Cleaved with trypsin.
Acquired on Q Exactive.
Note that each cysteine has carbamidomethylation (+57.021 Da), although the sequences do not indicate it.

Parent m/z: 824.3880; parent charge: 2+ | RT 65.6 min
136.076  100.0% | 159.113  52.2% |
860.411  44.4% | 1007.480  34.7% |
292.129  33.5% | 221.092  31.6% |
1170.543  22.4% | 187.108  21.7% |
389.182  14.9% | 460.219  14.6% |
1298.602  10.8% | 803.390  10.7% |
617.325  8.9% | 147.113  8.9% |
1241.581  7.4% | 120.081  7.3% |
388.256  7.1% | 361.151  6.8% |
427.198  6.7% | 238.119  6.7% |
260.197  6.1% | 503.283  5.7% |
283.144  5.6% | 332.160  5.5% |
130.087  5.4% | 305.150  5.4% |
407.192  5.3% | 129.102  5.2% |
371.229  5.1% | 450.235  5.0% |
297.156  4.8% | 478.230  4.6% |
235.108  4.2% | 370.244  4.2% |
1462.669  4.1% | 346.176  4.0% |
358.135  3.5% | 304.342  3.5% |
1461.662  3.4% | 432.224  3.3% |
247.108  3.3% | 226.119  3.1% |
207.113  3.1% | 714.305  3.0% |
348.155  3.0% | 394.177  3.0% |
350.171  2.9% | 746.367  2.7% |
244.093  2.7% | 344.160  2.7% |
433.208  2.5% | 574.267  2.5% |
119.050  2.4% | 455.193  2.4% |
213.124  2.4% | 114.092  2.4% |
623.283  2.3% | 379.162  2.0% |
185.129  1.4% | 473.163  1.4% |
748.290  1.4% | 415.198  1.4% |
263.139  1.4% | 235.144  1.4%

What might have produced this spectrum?
SVYGAYFGGENDQLK (confidence 99%)

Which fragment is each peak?
136.076 -> Y immonium | 159.113 -> a2 | 860.411 -> y8 | 1007.480 -> y9 | 292.129 -> internal-YGA | 221.092 -> internal-YG | 1170.543 -> y10 | 187.108 -> b2 | 389.182 -> b4-H2O | 460.219 -> b5-H2O | 1298.602 -> y12 | 803.390 -> y7 | 617.325 -> y5 | 147.113 -> y1 | 1241.581 -> y11 | 120.081 -> F immonium | 388.256 -> y3 | 260.197 -> y2 | 503.283 -> y4 | 332.160 -> b3-H2O | 130.087 -> y1-NH3 | 407.192 -> b4 | 129.102 -> y1-H2O | 371.229 -> y3-NH3 | 450.235 -> a5 | 478.230 -> b5 | 235.108 -> internal-AY | 370.244 -> y3-H2O | 1462.669 -> y13 isotope | 358.135 -> internal-NDQ | 1461.662 -> y13 | 207.113 -> internal-AY-CO | 350.171 -> b3 | 746.367 -> y6 | 244.093 -> internal-EN | 455.193 -> internal-YGAY | 623.283 -> b6-H2O | 263.139 -> internal-VY | 235.144 -> internal-VY-CO

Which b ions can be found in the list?
b2, b3, b4 and b5.